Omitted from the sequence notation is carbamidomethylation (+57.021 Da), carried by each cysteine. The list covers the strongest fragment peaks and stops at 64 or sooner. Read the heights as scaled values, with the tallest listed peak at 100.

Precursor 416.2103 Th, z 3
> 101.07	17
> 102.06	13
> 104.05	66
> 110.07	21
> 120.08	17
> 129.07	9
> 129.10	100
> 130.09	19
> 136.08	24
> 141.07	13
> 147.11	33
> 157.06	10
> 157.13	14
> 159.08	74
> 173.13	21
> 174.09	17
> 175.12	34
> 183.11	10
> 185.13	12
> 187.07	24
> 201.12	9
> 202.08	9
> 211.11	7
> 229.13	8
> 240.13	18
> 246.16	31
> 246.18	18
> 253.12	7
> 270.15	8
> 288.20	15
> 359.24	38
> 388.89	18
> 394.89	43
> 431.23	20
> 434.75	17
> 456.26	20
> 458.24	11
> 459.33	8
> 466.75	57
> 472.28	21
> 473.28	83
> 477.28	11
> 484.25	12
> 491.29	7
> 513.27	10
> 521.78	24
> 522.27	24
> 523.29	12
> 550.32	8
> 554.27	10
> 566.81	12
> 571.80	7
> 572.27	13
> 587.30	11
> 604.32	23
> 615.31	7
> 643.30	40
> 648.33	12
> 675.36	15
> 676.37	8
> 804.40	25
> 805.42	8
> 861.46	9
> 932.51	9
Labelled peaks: 101.07 imm. Q; 102.06 imm. E; 104.05 imm. M; 157.13 int. LA-28; 159.08 a2; 175.12 y1; 185.13 int. LA; 187.07 b2; 229.13 y2-17; 246.16 y2; 359.24 y3; 456.26 y4-17; 458.24 y8-17(2+); 466.75 y8(2+); 473.28 y4; 521.78 y9-18(2+); 522.27 y9-17(2+); 572.27 b5; 587.30 y5-17; 604.32 y5; 615.31 a6; 643.30 b6; 675.36 y6; 804.40 y7; 932.51 y8
First choice: DAQKEAMNLAR - 99%
Calculated monoisotopic mass: 1245.6136 Da | Error: -3.6 ppm | Matched intensity: 52% | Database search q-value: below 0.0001 | Order taken from the database: D1-A2

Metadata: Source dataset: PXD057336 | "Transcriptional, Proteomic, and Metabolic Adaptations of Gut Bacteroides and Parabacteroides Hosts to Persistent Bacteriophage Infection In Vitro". Pellets and lyophilized supernatants were lysed in SDS/TEAB, reduced with DTT, alkylated with IAA and trypsin-digested on S-Trap columns. 1D nanoLC-MS/MS ran on a 75 cm C18 column with a 140 min gradient on an Orbitrap Exploris 480, top-15 DDA. Peptides were produced with trypsin as the protease. For these measurements the instrument was Orbitrap Exploris 480 and fragmentation was done by HCD.